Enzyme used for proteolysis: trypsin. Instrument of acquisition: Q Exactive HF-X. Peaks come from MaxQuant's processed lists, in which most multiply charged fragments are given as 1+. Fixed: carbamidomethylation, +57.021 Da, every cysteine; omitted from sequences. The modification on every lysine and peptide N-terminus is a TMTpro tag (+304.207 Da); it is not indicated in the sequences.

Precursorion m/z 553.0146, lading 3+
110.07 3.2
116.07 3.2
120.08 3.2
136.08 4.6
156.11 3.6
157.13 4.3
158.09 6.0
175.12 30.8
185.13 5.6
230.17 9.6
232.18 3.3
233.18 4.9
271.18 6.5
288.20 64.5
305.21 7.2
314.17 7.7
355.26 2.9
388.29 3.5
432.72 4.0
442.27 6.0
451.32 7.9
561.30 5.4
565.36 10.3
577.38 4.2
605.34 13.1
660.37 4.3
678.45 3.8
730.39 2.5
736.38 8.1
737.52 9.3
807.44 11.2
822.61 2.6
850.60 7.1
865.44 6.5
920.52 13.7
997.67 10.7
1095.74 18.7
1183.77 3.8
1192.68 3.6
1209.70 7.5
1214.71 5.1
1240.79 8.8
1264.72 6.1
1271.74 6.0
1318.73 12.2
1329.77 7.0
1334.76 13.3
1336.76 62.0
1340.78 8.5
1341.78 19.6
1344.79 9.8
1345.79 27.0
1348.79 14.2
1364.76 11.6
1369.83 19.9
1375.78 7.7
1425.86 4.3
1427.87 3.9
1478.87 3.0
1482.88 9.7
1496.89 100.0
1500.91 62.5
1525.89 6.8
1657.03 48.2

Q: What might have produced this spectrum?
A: KIFVSGEIR (high)

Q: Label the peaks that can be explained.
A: 175.12 y1 +R; 288.20 y2 +I; 561.30 y5 +SGE; 660.37 y6 +V; 807.44 y7 +F; 920.52 y8 +I; 737.52 b1 +K; 850.60 b2 +I; 997.67 b3 +F; 1183.77 b5 +VS; 1240.79 b6 +G; 1369.83 b7 +E; 158.09 y1-NH3; 271.18 y2-NH3; 822.61 a2; 1657.03 prec; 120.08 imm(F); 305.21 tag ion

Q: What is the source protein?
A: Acyl-coenzyme A thioesterase THEM4 (THEM4, A0A9F2N6E3), residues 204 to 212.